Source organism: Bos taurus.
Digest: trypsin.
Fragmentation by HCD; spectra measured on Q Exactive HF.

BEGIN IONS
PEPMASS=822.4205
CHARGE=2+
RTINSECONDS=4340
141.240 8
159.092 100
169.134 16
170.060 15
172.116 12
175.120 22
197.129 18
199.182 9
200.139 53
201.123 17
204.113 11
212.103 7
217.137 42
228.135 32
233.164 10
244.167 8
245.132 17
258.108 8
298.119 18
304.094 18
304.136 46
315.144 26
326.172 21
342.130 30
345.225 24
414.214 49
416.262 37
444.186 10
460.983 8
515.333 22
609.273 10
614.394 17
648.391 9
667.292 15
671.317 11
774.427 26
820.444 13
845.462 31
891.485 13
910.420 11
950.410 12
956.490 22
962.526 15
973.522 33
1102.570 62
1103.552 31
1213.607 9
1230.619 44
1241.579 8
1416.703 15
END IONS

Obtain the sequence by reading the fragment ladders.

Precursor record: m/z 822.4205 | charge 2+ | neutral mass 1642.826 Da.

y series (read from the C-terminus; start 19.018, water plus a proton):
y1 175.120: +156.102 = R
y3 345.225: +170.105 = a gap (could be A + V, or G + L/I, in either order)
y4 416.262: +71.037 = A
y5 515.333: +99.071 = V
y6 614.394: +99.061 = V
y7 774.427: +160.033 = C(+57.02)
y8 845.462: +71.035 = A
y9 973.522: +128.060 = Q
y10 1102.570: +129.048 = E
y11 1230.619: +128.049 = Q
y12 1416.703: +186.084 = W
From: last y ion; to: whole peptide (MH+); difference: 227.13 = a gap (could be A + R, or L/I + N, or Q + V, in either order)

b ladder, read from the N-terminal end, beginning with a proton (1.007):
b2 228.135: +227.128 = a gap (could be A + R, or L/I + N, or Q + V, in either order)
b3 414.214: +186.079 = W
b5 671.317: +257.103 = a gap (could be A + W, or C(+57.02) + P, or E + Q, in either order)

Reading, N- to C-terminus: (227.128 Da)WQEQAC[+57.0215]VVA(170.105 Da)R (unresolved stretches are given as masses).

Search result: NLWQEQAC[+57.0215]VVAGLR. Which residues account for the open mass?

NL accounts for the 227.128 gap (calc. 227.127).
GL accounts for the 170.105 gap (calc. 170.106).
Whole peptide: calculated 1642.825 Da, measured 1642.826.

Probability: 0.99
Labelled peaks: 175.120 = y1; 345.225 = y3; 416.262 = y4; 515.333 = y5; 614.394 = y6; 774.427 = y7; 845.462 = y8; 973.522 = y9; 1102.570 = y10; 1230.619 = y11; 1416.703 = y12; 228.135 = b2; 414.214 = b3; 671.317 = b5; 956.490 = y9-NH3; 1213.607 = y11-NH3; 200.139 = a2; 258.108 = int(QE); 315.144 = int(WQ); 444.186 = int(WQE); 159.092 = Imm-W